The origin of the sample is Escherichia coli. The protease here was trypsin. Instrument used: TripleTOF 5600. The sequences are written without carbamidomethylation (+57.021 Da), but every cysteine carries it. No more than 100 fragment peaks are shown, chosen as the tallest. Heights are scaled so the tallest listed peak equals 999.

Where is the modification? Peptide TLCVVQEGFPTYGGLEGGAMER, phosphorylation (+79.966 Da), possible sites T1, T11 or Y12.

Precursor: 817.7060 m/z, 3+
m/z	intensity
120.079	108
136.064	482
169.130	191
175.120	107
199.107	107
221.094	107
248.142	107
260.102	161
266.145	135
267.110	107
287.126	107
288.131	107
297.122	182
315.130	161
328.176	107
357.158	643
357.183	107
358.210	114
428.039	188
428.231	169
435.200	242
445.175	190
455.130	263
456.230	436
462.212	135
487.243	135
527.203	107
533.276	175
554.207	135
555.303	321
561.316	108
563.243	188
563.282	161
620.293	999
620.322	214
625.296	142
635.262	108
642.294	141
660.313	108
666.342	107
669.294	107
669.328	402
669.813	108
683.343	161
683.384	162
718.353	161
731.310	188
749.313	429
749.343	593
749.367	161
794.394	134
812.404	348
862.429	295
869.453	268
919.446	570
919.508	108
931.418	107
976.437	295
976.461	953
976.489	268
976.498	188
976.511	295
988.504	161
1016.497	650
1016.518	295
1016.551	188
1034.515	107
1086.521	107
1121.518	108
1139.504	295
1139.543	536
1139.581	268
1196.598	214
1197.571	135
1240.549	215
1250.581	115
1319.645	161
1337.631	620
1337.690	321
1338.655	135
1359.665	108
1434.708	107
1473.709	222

T1 bears the modification, and the peptide is T(ph)LCVVQEGFPTYGGLEGGAMER. Supporting ion data: b(3) at 455.130, y(12) at 1240.549 and y(13) at 1337.631. Fit: T1, not T11. What is seen for b(3) at 455.130, y(11) at 1139.504 and y(13) at 1337.631 fits T1 and does not fit Y12.

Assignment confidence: confident
Fragment ions:
120.08 → imm F
175.12 → y(1)
199.11 → internal-PT
221.09 → internal-YG
267.11 → a(2)
297.12 → internal-QEG-H2O
315.13 → internal-QEG
357.16 → b(3)-H3PO4
435.20 → y(3)
455.13 → b(3)
456.23 → b(4)-H3PO4
554.21 → b(4)
555.30 → b(5)-H3PO4
620.29 → y(6)
635.26 → b(5)-H2O
660.31 → y(13)-H2O++
683.34 → b(6)-H3PO4
731.31 → y(7)-H2O
749.31 → y(7)
812.40 → b(7)-H3PO4
919.45 → y(9)
976.46 → y(10)
1016.50 → b(9)-H3PO4
1121.52 → y(11)-H2O
1139.50 → y(11)
1240.55 → y(12)
1337.63 → y(13)